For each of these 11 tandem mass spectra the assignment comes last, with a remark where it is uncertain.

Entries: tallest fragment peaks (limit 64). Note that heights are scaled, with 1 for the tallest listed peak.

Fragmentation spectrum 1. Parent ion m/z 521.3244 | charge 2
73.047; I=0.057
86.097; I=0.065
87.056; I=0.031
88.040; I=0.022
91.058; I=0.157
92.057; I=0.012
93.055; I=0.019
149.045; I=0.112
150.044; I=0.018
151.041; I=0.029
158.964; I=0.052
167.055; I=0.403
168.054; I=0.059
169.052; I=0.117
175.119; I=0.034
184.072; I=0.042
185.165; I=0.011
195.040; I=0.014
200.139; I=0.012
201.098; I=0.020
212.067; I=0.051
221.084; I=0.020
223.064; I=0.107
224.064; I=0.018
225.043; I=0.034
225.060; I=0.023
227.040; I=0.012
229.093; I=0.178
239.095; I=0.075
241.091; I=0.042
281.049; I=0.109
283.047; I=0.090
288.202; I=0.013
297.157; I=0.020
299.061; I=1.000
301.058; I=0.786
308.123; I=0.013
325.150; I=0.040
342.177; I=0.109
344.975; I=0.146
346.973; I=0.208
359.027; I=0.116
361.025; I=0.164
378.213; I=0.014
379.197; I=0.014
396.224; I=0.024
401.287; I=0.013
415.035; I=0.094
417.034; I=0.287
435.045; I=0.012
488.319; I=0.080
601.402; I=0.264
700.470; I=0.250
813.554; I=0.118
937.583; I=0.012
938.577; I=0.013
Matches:
#1 NNLVLSLLR 0.99
Marked peaks: 86.097 [imm(L/I)] | 87.056 [a1] | 175.119 [y1] | 201.098 [a2] | 212.067 [b2-NH3] | 229.093 [b2] | 288.202 [y2] | 325.150 [b3-NH3] | 342.177 [b3] | 401.287 [y3] | 488.319 [y4] | 601.402 [y5] | 700.470 [y6] | 813.554 [y7]

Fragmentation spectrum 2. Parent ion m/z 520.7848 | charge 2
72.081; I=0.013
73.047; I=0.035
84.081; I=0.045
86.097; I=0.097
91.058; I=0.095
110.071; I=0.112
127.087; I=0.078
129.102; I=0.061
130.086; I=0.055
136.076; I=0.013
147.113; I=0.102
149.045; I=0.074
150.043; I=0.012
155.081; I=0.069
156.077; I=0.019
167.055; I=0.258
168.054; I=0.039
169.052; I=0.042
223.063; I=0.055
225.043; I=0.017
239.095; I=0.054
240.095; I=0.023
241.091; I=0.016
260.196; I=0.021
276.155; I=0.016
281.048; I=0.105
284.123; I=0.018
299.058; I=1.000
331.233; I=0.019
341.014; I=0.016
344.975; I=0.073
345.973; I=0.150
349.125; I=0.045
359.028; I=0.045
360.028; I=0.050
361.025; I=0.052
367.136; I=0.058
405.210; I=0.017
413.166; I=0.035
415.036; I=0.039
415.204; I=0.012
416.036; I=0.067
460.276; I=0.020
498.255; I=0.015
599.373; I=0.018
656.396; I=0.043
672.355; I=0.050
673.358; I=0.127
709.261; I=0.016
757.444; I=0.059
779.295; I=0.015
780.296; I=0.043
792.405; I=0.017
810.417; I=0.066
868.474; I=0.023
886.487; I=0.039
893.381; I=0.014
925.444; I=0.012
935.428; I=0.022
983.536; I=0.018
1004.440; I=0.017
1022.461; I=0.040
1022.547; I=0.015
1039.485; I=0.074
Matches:
#1 GPETGPLLEK 0.99
Marked peaks: 84.081 [imm(K-NH3)] | 86.097 [imm(L/I)] | 127.087 [a2] | 129.102 [y1-H2O] | 130.086 [y1-NH3] | 147.113 [y1] | 155.081 [b2] | 276.155 [y2] | 284.123 [b3] | 599.373 [y5] | 656.396 [y6] | 757.444 [y7] | 868.474 [y8-H2O] | 886.487 [y8] | 983.536 [y9]

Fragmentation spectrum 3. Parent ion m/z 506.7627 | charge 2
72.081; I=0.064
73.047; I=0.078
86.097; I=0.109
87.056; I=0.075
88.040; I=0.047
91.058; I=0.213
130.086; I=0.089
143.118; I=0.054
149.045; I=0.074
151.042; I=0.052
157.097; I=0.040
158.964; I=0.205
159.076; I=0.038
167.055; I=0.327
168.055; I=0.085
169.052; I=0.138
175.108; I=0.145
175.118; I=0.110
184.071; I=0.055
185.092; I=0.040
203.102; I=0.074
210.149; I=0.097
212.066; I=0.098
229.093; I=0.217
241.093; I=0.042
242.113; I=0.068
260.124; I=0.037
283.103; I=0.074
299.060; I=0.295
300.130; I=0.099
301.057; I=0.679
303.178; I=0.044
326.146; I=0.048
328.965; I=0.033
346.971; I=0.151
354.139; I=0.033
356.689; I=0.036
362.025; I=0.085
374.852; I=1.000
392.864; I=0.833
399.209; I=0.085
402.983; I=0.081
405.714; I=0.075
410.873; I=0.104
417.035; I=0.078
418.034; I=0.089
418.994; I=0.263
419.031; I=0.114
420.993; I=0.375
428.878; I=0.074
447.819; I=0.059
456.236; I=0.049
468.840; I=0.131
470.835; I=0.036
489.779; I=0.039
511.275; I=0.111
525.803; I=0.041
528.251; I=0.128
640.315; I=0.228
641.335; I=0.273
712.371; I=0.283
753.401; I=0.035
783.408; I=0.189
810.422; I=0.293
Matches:
#1 TTGIEAHQR 0.99
Marked peaks: 86.097 [imm(L/I)] | 175.108 [a2] | 175.118 [y1] | 185.092 [b2-H2O] | 203.102 [b2] | 242.113 [b3-H2O] | 260.124 [b3] | 303.178 [y2] | 405.714 [y7++] | 456.236 [y8++] | 511.275 [y4] | 640.315 [y5] | 753.401 [y6] | 810.422 [y7]

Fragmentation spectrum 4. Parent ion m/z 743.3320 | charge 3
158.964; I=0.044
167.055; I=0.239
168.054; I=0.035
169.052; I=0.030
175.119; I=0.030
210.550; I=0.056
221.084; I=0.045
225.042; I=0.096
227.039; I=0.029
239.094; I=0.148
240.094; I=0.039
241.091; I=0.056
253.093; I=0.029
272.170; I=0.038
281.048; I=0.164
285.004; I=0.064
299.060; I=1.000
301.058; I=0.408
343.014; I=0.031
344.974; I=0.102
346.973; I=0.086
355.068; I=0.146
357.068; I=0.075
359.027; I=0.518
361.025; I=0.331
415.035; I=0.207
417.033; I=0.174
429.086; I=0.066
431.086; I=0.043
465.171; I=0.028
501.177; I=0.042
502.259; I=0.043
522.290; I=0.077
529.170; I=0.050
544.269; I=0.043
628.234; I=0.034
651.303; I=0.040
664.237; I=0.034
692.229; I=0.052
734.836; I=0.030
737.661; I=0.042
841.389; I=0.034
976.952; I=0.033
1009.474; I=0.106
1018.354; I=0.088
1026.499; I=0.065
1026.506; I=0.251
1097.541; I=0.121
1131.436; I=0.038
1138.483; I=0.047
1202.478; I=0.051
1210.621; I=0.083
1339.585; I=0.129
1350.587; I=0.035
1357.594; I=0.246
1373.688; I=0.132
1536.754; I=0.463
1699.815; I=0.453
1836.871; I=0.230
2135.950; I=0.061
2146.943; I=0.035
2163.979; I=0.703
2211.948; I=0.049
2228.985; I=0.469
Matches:
#1 M(ox)EDHYYYLAPADGGNSRPR 0.99
Marked peaks: 175.119 [y1] | 272.170 [y2] | 465.171 [b4-CH4SO] | 501.177 [a4] | 529.170 [b4] | 628.234 [b5-CH4SO] | 651.303 [y17+++] | 664.237 [a5] | 692.229 [b5] | 737.661 [prec-NH3+++] | 841.389 [y8-NH3] | 1009.474 [y10-NH3] | 1018.354 [b7] | 1026.506 [y10] | 1097.541 [y11] | 1131.436 [b8] | 1138.483 [b9-CH4SO] | 1202.478 [b9] | 1210.621 [y12] | 1373.688 [y13] | 1536.754 [y14] | 1699.815 [y15] | 1836.871 [y16]

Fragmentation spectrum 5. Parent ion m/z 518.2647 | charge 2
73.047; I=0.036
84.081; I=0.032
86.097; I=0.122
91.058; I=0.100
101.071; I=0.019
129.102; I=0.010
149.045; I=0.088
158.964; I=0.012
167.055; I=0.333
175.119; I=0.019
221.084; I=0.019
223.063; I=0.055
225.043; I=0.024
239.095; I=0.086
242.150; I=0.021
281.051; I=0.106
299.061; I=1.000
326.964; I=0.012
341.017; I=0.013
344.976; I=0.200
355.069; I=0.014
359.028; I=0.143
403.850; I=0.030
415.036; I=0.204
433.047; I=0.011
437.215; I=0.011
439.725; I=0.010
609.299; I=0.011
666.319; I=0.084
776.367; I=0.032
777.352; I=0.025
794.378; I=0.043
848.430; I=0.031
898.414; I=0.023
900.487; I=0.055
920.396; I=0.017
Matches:
#1 AGIQGTAFDR 0.90
Marked peaks: 86.097 [imm(L/I)] | 101.071 [a2] | 175.119 [y1] | 242.150 [b3] | 437.215 [y3] | 609.299 [y5] | 666.319 [y6] | 776.367 [y7-H2O] | 777.352 [y7-NH3] | 794.378 [y7]

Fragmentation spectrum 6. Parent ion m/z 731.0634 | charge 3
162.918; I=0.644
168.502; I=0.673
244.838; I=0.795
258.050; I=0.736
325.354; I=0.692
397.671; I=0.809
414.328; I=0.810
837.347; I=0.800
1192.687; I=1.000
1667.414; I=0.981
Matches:
#1 ELETNGIEIPFPQQVVHIK 0.60
Marked peaks: 1192.687 [y10]

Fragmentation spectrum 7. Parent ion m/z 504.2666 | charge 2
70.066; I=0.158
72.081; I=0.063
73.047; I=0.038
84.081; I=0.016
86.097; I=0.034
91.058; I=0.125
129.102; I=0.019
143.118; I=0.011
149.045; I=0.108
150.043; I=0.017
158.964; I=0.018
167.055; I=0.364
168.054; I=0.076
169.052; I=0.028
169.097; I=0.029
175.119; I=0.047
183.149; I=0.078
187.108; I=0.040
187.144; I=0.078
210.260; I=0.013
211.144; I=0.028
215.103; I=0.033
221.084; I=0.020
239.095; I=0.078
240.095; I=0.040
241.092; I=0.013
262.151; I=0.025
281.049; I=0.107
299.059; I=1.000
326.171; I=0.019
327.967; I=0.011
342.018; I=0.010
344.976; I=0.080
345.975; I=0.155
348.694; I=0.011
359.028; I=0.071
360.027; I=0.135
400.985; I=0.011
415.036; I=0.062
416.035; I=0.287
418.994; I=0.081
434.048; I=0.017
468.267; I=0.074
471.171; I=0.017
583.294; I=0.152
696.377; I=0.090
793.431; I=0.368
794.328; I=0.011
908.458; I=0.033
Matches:
#1 VDPLDGHVR 0.99
Marked peaks: 70.066 [imm(P)] | 72.081 [imm(V)] | 86.097 [imm(L/I)] | 175.119 [y1] | 187.108 [a2] | 215.103 [b2] | 326.171 [internal DPL] | 348.694 [y6++] | 468.267 [y4] | 583.294 [y5] | 696.377 [y6] | 793.431 [y7] | 908.458 [y8]

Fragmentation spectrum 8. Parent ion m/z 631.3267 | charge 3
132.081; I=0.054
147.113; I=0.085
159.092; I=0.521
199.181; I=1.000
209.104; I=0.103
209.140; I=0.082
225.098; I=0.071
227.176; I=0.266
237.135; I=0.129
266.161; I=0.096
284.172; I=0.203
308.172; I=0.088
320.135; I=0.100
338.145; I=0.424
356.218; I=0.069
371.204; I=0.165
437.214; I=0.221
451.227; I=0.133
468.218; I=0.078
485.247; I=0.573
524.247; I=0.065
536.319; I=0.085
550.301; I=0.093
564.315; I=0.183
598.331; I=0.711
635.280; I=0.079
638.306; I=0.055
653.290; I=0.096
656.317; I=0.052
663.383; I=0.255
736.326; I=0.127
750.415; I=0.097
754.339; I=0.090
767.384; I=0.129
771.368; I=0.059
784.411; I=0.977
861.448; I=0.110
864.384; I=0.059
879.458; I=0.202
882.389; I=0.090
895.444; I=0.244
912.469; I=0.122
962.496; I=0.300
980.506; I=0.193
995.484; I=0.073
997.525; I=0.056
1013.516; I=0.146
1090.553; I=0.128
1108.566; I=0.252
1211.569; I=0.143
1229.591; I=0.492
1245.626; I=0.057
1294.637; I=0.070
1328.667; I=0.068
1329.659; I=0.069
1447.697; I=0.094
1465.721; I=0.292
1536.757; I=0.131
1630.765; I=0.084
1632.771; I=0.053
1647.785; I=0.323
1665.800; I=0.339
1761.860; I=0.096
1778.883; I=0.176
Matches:
#1 LIEAHVSETQWINSHK 0.99
Marked peaks: 147.113 [y1] | 159.092 [imm(W)] | 199.181 [a2] | 209.104 [internal AH] | 209.140 [internal HV-CO] | 225.098 [internal SH] | 227.176 [b2] | 237.135 [internal HV] | 266.161 [y2-H2O] | 284.172 [y2] | 308.172 [internal AHV] | 320.135 [internal EAH-H2O] | 338.145 [internal EAH] | 356.218 [b3] | 371.204 [y3] | 437.214 [internal EAHV] | 451.227 [internal IEAH] | 468.218 [y4-NH3] | 485.247 [y4] | 536.319 [a5] | 564.315 [b5] | 598.331 [y5] | 656.317 [y11-NH3++] | 663.383 [b6] | 750.415 [b7] | 767.384 [y6-NH3] | 784.411 [y6] | 861.448 [b8-H2O] | 879.458 [b8] | 895.444 [y7-NH3] | 912.469 [y7] | 962.496 [b9-H2O] | 980.506 [b9] | 1013.516 [y8] | 1090.553 [b10-H2O] | 1108.566 [b10] | 1229.591 [y10] | 1294.637 [b11] | 1328.667 [y11] | 1329.659 [y11 iso1] | 1447.697 [y12-H2O] | 1465.721 [y12] | 1536.757 [y13] | 1647.785 [y14-H2O] | 1665.800 [y14] | 1761.860 [y15-NH3] | 1778.883 [y15]

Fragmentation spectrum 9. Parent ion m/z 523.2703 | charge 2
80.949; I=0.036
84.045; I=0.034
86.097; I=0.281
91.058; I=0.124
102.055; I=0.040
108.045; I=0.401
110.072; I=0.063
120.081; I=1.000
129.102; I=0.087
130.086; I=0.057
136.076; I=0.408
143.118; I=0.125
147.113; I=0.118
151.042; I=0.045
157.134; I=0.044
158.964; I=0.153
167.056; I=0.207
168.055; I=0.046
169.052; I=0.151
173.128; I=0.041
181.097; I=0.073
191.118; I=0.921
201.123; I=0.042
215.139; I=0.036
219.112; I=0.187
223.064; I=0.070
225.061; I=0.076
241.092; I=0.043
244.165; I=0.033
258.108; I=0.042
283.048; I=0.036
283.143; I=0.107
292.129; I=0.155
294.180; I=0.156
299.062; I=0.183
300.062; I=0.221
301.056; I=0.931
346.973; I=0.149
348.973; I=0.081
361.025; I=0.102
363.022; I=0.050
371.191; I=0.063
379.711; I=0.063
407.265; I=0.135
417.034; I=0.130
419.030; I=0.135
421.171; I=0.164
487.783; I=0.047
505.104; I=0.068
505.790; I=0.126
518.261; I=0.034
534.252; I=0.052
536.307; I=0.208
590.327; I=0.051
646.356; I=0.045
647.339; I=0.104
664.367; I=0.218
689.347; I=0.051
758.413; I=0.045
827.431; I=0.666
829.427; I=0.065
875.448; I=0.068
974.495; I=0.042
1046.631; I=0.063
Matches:
#1 AFYQELFK 0.99
Marked peaks: 84.045 [imm(E-H2O)] | 86.097 [imm(L/I)] | 102.055 [imm(E)] | 120.081 [imm(F)] | 129.102 [y1-H2O] | 130.086 [y1-NH3] | 136.076 [imm(Y)] | 147.113 [y1] | 191.118 [a2] | 219.112 [b2] | 258.108 [internal QE] | 292.129 [internal YQ] | 294.180 [y2] | 371.191 [internal QEL] | 407.265 [y3] | 421.171 [internal YQE] | 518.261 [internal QELF] | 534.252 [internal YQEL] | 536.307 [y4] | 646.356 [y5-H2O] | 647.339 [y5-NH3] | 664.367 [y5] | 827.431 [y6] | 974.495 [y7]

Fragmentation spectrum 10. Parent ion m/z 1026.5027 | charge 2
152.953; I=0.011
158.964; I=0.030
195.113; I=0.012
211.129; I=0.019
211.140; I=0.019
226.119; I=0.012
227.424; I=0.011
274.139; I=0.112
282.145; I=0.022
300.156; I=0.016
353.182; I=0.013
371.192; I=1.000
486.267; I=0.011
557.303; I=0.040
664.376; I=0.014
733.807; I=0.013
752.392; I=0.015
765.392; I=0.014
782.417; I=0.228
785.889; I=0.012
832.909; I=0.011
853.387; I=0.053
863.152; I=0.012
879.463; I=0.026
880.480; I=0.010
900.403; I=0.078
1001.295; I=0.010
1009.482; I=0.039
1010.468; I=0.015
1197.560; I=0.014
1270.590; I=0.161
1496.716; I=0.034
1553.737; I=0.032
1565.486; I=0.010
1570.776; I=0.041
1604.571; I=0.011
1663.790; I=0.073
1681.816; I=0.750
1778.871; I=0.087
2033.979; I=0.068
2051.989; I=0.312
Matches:
#1 KGKGDAPQPPSSGTSTGQPPSA 0.90
Marked peaks: 195.113 [internal PP] | 226.119 [internal PQ] | 274.139 [y3] | 282.145 [internal PPS] | 353.182 [y4-H2O] | 371.192 [y4] | 486.267 [b5] | 557.303 [b6] | 765.392 [b8-NH3] | 782.417 [b8] | 832.909 [b18-NH3++] | 879.463 [b9] | 1270.590 [y14] | 1496.716 [b16] | 1553.737 [b17] | 1663.790 [b18-H2O] | 1681.816 [b18] | 1778.871 [b19] | 2051.989 [prec]

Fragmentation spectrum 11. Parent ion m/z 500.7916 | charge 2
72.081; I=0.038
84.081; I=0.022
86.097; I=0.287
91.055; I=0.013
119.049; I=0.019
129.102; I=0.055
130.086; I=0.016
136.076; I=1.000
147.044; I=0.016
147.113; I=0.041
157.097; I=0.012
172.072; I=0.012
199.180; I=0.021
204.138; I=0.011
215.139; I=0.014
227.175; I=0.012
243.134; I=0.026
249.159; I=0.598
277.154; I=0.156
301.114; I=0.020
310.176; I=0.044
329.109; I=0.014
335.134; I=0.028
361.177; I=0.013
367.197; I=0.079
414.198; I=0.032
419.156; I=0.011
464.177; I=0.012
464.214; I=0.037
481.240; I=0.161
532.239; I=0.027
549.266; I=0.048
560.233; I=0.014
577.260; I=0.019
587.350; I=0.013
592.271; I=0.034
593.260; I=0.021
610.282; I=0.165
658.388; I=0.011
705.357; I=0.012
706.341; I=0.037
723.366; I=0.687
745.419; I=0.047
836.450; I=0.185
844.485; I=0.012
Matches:
#1 GVVSAVEIAR 0.90
Marked peaks: 72.081 [imm(V)] | 86.097 [imm(L/I)] | 129.102 [a2] | 157.097 [b2] | 587.350 [y5] | 658.388 [y6] | 745.419 [y7] | 844.485 [y8]

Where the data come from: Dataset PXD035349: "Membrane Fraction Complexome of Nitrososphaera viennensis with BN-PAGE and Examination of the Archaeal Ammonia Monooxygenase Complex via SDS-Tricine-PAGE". Biological source: Nitrososphaera viennensis EN76. Digestion: trypsin. Instrument for these spectra: Q Exactive HF. Where isotope peaks gave a fragment's charge, it was converted to its singly charged m/z.